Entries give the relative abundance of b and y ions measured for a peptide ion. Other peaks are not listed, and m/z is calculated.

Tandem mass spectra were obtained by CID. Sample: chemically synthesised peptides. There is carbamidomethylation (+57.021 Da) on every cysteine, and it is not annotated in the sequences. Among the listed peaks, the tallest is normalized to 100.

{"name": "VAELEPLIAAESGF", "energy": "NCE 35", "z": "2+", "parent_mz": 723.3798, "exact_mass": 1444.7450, "msms": [[310.14,2.0,"y3+"],[413.24,1.0,"b4+"],[439.18,3.0,"y4+"],[510.22,8.0,"y5+"],[542.28,13.0,"b5+"],[581.26,89.0,"y6+"],[639.33,1.0,"b6+"],[694.34,5.0,"y7+"],[752.42,4.0,"b7+"],[865.50,100.0,"b8+"],[904.48,23.0,"y9+"],[936.54,11.0,"b9+"],[1007.58,4.0,"b10+"],[1033.52,2.0,"y10+"],[1136.62,3.0,"b11+"],[1223.65,1.0,"b12+"],[1280.67,2.0,"b13+"]]}

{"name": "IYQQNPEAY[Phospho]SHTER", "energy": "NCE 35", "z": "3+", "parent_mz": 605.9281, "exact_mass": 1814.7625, "msms": [[277.15,24.0,"b2+"],[304.16,1.0,"y2+"],[405.21,22.0,"b3+"],[533.27,16.0,"b4+"],[536.71,2.0,"y8++"],[542.27,5.0,"y4+"],[585.23,100.0,"y9++"],[629.30,7.0,"y5+"],[642.26,89.0,"y10++"],[647.31,16.0,"b5+"],[706.29,24.0,"y11++"],[756.81,1.0,"b12++"],[770.31,60.0,"y12++"],[821.33,3.0,"b13++"],[851.85,57.0,"y13++"],[872.33,5.0,"y6+"],[873.41,3.0,"b7+"],[943.37,7.0,"y7+"],[944.45,3.0,"b8+"],[1169.46,6.0,"y9+"],[1283.51,1.0,"y10+"]]}

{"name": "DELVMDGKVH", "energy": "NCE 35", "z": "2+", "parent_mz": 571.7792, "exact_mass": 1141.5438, "msms": [[245.08,33.0,"b2+"],[255.15,4.0,"y2+"],[343.67,2.0,"y6++"],[358.16,49.0,"b3+"],[383.24,2.0,"y3+"],[393.20,6.0,"y7++"],[440.26,18.0,"y4+"],[444.71,1.0,"b8++"],[449.74,28.0,"y8++"],[457.23,20.0,"b4+"],[494.24,2.0,"b9++"],[514.27,13.0,"y9++"],[555.29,34.0,"y5+"],[588.27,3.0,"b5+"],[686.33,100.0,"y6+"],[703.30,3.0,"b6+"],[785.40,45.0,"y7+"],[888.41,3.0,"b8+"],[898.48,9.0,"y8+"],[987.48,18.0,"b9+"]]}

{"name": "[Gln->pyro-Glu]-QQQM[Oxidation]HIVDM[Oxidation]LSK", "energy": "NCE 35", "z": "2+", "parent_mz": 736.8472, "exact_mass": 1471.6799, "msms": [[234.14,10.0,"y2+"],[240.10,5.0,"b2+"],[347.23,9.0,"y3+"],[368.16,22.0,"b3+"],[383.17,1.0,"b6++"],[411.23,2.0,"y7++"],[432.71,3.0,"b7++"],[479.75,6.0,"y8++"],[490.22,4.0,"b8++"],[494.26,72.0,"y4+"],[515.19,17.0,"b4+"],[553.27,12.0,"y9++"],[563.74,8.0,"b9++"],[609.29,63.0,"y5+"],[617.30,6.0,"y10++"],[652.25,47.0,"b5+"],[663.79,10.0,"b11++"],[708.36,85.0,"y6+"],[765.33,61.0,"b6+"],[821.44,44.0,"y7+"],[864.40,67.0,"b7+"],[958.50,49.0,"y8+"],[979.43,100.0,"b8+"],[1105.54,6.0,"y9+"],[1126.47,18.0,"b9+"],[1239.55,23.0,"b10+"],[1326.58,18.0,"b11+"]]}